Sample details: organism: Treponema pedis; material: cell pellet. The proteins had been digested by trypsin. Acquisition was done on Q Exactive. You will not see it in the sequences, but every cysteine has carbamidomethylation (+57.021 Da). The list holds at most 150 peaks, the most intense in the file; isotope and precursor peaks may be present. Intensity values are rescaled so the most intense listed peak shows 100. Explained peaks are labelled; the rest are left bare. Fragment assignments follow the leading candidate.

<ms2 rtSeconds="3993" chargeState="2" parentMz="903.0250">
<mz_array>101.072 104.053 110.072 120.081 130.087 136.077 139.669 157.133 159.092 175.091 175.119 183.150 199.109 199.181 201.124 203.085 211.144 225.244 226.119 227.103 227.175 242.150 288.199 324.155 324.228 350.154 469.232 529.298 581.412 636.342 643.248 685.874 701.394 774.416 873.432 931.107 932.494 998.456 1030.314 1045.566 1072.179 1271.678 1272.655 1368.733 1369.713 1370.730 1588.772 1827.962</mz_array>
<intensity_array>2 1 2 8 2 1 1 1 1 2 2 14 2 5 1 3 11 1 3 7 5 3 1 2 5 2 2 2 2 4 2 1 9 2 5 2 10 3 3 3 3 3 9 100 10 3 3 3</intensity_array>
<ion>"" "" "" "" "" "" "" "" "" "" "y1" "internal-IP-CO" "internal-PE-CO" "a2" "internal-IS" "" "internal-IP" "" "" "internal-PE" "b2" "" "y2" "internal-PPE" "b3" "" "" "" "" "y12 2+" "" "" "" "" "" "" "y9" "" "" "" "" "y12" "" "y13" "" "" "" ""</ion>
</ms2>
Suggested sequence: LIPLPPEISAGCGLVLR (near certain, 99%)
Modified residues: only the fixed ones; Formula: C82H141N21O22S; Precursor mass error: +4.1 ppm; Intensity explained: 63%; Bonds covered: 7 of 16; Source protein: Putative Se/S carrier protein-like domain-containing protein (TPE_1193, S5ZZI4); Stretches of unproven order: P6-I8, S9-V15